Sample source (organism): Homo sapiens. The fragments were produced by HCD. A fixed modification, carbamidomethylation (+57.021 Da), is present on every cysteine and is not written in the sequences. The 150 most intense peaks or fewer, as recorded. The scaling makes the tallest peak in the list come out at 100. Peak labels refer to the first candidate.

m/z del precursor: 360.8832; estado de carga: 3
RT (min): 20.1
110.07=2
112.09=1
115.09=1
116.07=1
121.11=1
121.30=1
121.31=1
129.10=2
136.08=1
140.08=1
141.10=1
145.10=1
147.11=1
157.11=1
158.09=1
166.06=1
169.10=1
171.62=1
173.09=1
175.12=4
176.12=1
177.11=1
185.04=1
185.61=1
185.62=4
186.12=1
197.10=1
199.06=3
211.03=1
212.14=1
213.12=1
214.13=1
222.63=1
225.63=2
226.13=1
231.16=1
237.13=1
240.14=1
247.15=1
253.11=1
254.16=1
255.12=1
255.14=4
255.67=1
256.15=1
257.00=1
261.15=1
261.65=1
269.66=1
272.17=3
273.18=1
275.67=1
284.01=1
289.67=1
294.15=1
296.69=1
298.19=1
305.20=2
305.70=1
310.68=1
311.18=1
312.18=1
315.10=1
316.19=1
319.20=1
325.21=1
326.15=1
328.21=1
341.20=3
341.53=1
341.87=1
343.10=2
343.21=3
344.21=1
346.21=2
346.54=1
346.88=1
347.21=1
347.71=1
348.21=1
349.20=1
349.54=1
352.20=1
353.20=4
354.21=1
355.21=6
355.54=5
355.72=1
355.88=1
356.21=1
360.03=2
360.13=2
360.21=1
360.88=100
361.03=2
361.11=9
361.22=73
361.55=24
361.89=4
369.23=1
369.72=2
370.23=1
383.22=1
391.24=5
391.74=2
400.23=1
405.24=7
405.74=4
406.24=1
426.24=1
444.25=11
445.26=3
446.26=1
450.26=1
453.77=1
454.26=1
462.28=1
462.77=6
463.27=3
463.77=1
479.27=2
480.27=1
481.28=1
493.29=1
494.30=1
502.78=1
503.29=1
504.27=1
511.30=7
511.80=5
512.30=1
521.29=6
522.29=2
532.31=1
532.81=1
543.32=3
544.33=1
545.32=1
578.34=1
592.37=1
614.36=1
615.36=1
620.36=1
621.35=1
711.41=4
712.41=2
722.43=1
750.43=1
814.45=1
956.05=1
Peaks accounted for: [(360.88, "prec+++"), (361.22, "prec+++ 13C"), (361.55, "prec+++ 13C2"), (444.25, "y4"), (405.24, "b8++"), (521.29, "b5-NH3"), (355.21, "prec-NH3+++"), (462.77, "y9++"), (355.54, "prec-NH3+++ 13C"), (361.89, "prec+++ 13C3"), (353.20, "b3-NH3"), (711.41, "y7"), (175.12, "y1"), (185.62, "b3++"), (255.14, "y2-NH3"), (405.74, "b8++ 13C"), (543.32, "y5"), (272.17, "y2"), (463.27, "y9++ 13C"), (445.26, "y4 13C"), (343.21, "y3"), (369.72, "b7++"), (522.29, "b5-NH3 13C"), (712.41, "y7 13C"), (225.63, "b4-NH3++"), (112.09, "Imm-R-NH3"), (614.36, "y6"), (370.23, "b7++ 13C"), (356.21, "prec-NH3+++ 13C3"), (355.88, "prec-NH3+++ 13C2"), (406.24, "b8++ 13C2"), (454.26, "y9-NH3++"), (463.77, "y9++ 13C2"), (354.21, "b3-NH3 13C"), (158.09, "y1-NH3"), (620.36, "b6-NH3"), (311.18, "internal GRP"), (544.33, "y5 13C"), (453.77, "b9++"), (261.15, "b5-NH3++"), (186.12, "b3++ 13C"), (615.36, "y6 13C"), (256.15, "y2-NH3 13C"), (197.10, "b2-NH3"), (269.66, "b5++"), (173.09, "internal TA"), (157.11, "y1-H2O"), (319.20, "b6++"), (169.10, "internal PA"), (426.24, "y4-H2O"), (145.10, "internal TA-CO"), (254.16, "y2-H2O"), (273.18, "y2 13C"), (450.26, "b4-NH3"), (214.13, "b2"), (141.10, "internal PA-CO"), (446.26, "y4 13C2"), (222.63, "y4++"), (226.13, "b4-NH3++ 13C"), (176.12, "y1 13C"), (344.21, "y3 13C"), (261.65, "b5-NH3++ 13C"), (310.68, "b6-NH3++"), (177.11, "b3-NH3++")]
ID: RGRPAVTAPR - secure, 99%
Mods: none
Chemical formula: C45H81N19O12
Calculated monoisotopic mass: 1079.6312 Da
Precursor mass error: -3.2 ppm
Explained intensity: 79%
Bonds covered: 9 of 9
Protein: DNA-binding protein REPIN1 (REPIN1, Q9BWE0)
Position in protein: 217-226
Neutral mass: 1079.628 Da